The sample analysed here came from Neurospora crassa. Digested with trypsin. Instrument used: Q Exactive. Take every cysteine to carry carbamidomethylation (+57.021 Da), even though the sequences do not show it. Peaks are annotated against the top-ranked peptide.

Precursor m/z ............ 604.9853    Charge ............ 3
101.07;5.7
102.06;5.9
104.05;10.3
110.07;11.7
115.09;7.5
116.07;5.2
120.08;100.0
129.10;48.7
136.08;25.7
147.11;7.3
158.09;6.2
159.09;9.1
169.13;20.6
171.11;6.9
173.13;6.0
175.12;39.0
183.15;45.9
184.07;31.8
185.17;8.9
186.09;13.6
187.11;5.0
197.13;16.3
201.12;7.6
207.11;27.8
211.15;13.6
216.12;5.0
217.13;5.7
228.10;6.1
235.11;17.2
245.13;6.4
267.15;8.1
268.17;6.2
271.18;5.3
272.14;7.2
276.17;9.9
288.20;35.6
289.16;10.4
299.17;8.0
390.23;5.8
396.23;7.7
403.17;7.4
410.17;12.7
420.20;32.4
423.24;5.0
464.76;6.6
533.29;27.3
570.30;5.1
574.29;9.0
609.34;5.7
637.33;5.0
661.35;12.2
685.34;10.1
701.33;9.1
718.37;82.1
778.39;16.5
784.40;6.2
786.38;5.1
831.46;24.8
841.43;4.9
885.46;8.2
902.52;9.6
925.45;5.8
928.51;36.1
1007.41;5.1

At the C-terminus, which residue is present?
The residue is arginine (R).

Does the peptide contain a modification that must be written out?
No reportable modification.

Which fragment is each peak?
Q immonium = 101.07 | M immonium = 104.05 | F immonium = 120.08 | y1-17 = 158.09 | internal LG = 171.11 | internal VT-28 = 173.13 | y1 = 175.12 | internal PL-28 = 183.15 | internal GQ = 186.09 | internal VT = 201.12 | internal PL = 211.15 | y4^2+ = 267.15 | internal PLG = 268.17 | y2-17 = 272.14 | b2 = 276.17 | y2 = 289.16 | internal LGQ = 299.17 | internal PLGQ = 396.23 | y3-17 = 403.17 | internal FFD = 410.17 | y3 = 420.20 | b3 = 423.24 | y8^2+ = 464.76 | y4 = 533.29 | b4 = 570.30 | y5 = 661.35 | b5 = 685.34 | y6-17 = 701.33 | y6 = 718.37 | b6 = 784.40 | y7 = 831.46 | b7 = 885.46 | y8 = 928.51

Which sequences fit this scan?
FKFFDVTPLGQIMNR, 0.99

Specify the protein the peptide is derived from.
ATP-dependent bile acid permease (NCU03591, Q7S770), residues 1155 to 1169.

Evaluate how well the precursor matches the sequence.
The error is -2.9 ppm relative to the theoretical m/z of 604.9870.

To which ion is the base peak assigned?
The peak at m/z 120.08 is assigned to F immonium, which represents the immonium ion of phenylalanine.